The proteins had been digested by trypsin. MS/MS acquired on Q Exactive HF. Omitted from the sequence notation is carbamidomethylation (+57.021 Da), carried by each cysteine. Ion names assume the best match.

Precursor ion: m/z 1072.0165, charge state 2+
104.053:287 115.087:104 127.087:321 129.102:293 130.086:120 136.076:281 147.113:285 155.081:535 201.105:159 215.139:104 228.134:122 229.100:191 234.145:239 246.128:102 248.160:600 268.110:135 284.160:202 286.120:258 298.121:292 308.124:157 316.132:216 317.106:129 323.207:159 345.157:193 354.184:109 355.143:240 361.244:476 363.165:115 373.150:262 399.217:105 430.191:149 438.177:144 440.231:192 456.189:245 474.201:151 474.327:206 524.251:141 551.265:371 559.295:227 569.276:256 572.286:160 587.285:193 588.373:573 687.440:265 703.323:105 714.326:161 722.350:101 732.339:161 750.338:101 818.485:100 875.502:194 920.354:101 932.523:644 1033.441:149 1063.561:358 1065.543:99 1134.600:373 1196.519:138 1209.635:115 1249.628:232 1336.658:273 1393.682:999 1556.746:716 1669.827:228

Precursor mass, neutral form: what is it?
2142.018 Da, from (m/z − 1.00728) × 2.

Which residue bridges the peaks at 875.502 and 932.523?
The peaks are 57.021 apart, matching glycine (G) with residue mass 57.021.

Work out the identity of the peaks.
y_1+ +K 147.113, y_2+ +T 248.160, y_3+ +I 361.244, y_4+ +I 474.327, y_5+ +N 588.373, y_6+ +V 687.440, y_7+ +M 818.485, y_8+ +G 875.502, y_9+ +G 932.523, y_10+ +M 1063.561, y_11+ +A 1134.600, y_12+ +D 1249.628, y_13+ +S 1336.658, y_14+ +G 1393.682, y_15+ +Y 1556.746, y_16+ +L 1669.827, b_2+ +GP 155.081, b_3+ +M 286.120, b_4+ +S 373.150, b_5+ +T 474.201, b_6+ +L 587.285, y_1-H2O+ 129.102, y_1-NH3+ 130.086, y_11-NH3++ 559.295, b_3-H2O+ 268.110, b_4-H2O+ 355.143, b_5-H2O+ 456.189, b_6-H2O+ 569.276, b_7-H2O+ 732.339, a_2+ 127.087, a_4+ 345.157, int PM-CO 201.105, int TL 215.139, int NI 228.134, int PM 229.100, int PMS-H2O 298.121, int YGS 308.124, int PMS 316.132, Imm-M 104.053, Imm-Y 136.076

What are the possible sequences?
GPMSTLYGSDAMGGMVNIITK
Match confidence: confident, 99%

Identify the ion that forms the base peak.
You are looking at y_14+ at m/z 1393.682, which corresponds to the last 14 residues (GSDAMGGMVNIITK), charge 1+.

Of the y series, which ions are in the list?
y1, y2, y3, y4, y5, y6, y7, y8, y9, y10, y11, y12, y13, y14, y15 and y16.

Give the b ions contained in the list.
b2, b3, b4, b5 and b6.

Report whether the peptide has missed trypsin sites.
No missed sites.